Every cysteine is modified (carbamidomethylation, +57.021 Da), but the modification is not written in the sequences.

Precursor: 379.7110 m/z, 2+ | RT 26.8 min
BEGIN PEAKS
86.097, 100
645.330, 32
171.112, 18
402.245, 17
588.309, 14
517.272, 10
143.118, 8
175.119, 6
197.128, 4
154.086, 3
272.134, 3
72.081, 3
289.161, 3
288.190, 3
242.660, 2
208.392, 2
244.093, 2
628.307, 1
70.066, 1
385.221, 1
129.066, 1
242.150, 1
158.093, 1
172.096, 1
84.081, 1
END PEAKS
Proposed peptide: LGADLNR
Probability correct: 99%
Chemical formula: C31H55N11O11; Calculated monoisotopic mass: 757.4083 Da; Precursor error: -1.1 ppm; Backbone bonds with an ion: 6 of 6; Source protein: ATP-dependent Clp protease ATP-binding subunit ClpC (RAM_44790, A0A9R0P745); Position in protein: 106-112; Protein's organism: Amycolatopsis mediterranei; Residues whose order the peaks leave open: none
Explained peaks:
ion	m/z
y1	175.119
y2	289.161
y3	402.245
y4	517.272
y5	588.309
y6	645.330
b2	171.112
b3	242.150
y1-NH3	158.093
y2-NH3	272.134
y3-NH3	385.221
y6-NH3	628.307
a2	143.118
int GA	129.066
int GAD	244.093
imm L/I	86.097

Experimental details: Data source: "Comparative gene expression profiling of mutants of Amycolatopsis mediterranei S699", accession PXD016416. Organism: Amycolatopsis mediterranei S699. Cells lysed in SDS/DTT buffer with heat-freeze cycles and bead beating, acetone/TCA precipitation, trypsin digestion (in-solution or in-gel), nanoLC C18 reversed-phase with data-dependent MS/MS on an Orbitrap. Conditions of this sample: material: cells. Proteolytic enzyme: trypsin. MS/MS acquired on Q Exactive.